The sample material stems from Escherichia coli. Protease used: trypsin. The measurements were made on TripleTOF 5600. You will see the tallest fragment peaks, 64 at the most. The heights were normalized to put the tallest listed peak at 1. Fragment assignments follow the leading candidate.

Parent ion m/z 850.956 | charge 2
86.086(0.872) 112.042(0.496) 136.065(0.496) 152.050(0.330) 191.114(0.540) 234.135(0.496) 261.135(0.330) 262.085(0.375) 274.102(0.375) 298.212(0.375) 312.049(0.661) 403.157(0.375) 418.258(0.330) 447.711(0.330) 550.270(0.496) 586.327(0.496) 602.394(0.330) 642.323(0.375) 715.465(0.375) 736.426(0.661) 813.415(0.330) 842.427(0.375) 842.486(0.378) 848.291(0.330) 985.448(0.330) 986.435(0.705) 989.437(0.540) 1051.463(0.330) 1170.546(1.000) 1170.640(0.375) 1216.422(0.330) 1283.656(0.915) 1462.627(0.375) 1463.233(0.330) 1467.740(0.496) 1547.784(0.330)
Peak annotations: y4 (418.258), y6 +AI (602.394), y7 +L (715.465), y14++ (736.426), b9 (986.435), b11 +LA (1170.546), b12 +I (1283.656), b12++ (642.323), b14 +LA (1467.740), p-NH3++ (842.427), LLA internal (298.212)
Hits:
1) NDGRDADELLAILASK	0.90
Modifications: none
Chemical formula: C71H121N21O27
Share of listed intensity explained: 36%
Protein match: Trehalose-6-phosphate hydrolase (treC, P28904)
Location: 393-408
Observed mass: 1699.897 Da